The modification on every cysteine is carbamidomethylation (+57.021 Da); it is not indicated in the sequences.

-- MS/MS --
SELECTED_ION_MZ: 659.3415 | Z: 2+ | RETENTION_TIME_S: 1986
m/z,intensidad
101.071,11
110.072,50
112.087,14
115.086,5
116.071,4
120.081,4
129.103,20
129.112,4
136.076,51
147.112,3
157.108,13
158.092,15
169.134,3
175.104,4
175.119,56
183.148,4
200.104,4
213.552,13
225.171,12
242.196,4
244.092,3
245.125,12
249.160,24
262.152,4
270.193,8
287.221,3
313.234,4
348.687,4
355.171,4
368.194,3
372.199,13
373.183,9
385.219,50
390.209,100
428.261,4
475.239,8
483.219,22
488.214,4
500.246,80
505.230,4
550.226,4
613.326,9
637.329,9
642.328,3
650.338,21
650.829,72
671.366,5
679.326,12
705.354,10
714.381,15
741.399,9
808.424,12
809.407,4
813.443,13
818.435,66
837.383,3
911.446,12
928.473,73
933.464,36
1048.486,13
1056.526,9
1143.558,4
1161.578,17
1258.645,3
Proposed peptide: RIN[Deamidated]DITVDQSR
Estimated confidence: secure
Modified residues: deamidation on N3 | Precursor error: +0.0 ppm | Share of listed intensity explained: 74% | Bonds covered: 10 of 10 | Neutral mass: 1316.668 Da | Order taken from the database: none
Fragment assignments:
| m/z | ion |
|---|---|
| 101.071 | imm Q |
| 112.087 | imm R-NH3 |
| 129.112 | a1 |
| 157.108 | y1-H2O |
| 158.092 | y1-NH3 |
| 175.119 | y1 |
| 242.196 | a2 |
| 244.092 | DQ internal |
| 245.125 | y2-NH3 |
| 262.152 | y2 |
| 270.193 | b2 |
| 348.687 | b6-H2O^2+ |
| 368.194 | b3-NH3 |
| 372.199 | y3-H2O |
| 373.183 | y3-NH3 |
| 385.219 | b3 |
| 390.209 | y3 |
| 483.219 | b4-NH3 |
| 488.214 | y4-NH3 |
| 500.246 | b4 |
| 505.230 | y4 |
| 613.326 | b5 |
| 650.338 | precursor-H2O^2+ |
| 650.829 | precursor-NH3^2+ |
| 705.354 | y6 |
| 714.381 | b6 |
| 813.443 | b7 |
| 818.435 | y7 |
| 911.446 | b8-NH3 |
| 928.473 | b8 |
| 933.464 | y8 |
| 1048.486 | y9 |
| 1056.526 | b9 |
| 1143.558 | b10 |
| 1161.578 | y10 |

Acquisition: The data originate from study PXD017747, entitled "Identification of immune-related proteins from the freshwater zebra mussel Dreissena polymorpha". Sampled organism(s): Dreissena polymorpha. Protein cleavage by trypsin. MS used: Q Exactive HF.